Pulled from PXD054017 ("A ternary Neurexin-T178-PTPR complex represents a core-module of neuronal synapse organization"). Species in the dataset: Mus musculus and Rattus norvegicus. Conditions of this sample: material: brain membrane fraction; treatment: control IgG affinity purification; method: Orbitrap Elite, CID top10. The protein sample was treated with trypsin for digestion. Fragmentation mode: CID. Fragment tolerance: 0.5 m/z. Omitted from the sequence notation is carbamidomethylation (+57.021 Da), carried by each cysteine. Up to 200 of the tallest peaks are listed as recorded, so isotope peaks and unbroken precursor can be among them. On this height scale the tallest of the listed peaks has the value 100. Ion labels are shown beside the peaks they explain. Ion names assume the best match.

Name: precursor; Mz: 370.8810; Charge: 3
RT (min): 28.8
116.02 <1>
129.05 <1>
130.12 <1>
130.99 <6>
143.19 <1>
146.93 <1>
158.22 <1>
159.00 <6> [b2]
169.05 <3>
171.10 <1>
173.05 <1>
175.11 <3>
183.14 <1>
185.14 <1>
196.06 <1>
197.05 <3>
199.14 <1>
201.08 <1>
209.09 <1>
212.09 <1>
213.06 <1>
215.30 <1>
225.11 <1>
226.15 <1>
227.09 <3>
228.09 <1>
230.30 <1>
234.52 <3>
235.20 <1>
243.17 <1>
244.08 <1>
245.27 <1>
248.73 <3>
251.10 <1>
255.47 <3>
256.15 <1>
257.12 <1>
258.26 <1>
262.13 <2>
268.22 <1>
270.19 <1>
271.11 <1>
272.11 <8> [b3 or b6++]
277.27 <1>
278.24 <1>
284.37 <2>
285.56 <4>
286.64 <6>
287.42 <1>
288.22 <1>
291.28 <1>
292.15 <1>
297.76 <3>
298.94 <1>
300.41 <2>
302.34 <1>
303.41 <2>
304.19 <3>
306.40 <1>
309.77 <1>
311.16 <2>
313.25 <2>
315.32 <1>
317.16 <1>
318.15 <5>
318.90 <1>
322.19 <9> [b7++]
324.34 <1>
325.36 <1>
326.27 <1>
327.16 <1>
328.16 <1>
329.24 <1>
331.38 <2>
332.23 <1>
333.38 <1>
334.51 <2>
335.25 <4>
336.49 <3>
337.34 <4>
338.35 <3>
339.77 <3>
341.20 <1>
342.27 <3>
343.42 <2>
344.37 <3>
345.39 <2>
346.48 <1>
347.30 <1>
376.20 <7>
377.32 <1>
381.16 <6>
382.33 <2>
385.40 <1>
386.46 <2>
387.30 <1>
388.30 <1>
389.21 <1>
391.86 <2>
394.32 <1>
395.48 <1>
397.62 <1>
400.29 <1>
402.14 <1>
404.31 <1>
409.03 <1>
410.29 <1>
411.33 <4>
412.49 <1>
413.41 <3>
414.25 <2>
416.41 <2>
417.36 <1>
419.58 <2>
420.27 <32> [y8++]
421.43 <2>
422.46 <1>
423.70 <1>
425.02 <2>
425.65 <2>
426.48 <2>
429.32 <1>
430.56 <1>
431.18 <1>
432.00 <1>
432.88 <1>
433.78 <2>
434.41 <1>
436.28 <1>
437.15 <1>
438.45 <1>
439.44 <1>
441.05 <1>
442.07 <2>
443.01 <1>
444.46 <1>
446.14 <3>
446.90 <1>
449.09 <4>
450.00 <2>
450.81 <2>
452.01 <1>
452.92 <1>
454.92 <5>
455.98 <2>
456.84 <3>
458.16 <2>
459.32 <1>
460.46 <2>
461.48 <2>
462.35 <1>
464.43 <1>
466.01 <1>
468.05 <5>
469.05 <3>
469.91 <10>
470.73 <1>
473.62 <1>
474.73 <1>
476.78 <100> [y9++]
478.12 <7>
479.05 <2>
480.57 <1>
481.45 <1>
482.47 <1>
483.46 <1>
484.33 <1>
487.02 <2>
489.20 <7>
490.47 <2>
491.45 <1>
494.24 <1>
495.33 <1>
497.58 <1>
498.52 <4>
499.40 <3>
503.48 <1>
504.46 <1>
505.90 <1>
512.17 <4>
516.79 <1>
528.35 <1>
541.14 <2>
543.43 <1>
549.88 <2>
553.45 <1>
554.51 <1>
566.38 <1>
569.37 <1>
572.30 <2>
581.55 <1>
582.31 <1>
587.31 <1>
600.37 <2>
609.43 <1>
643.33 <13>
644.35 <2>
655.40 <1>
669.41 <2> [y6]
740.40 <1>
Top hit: SALGITVHQGK
Match probability: 0.99
Precursor error: +1.7 ppm | Organism: Mus musculus | Measured neutral mass: 1109.621 Da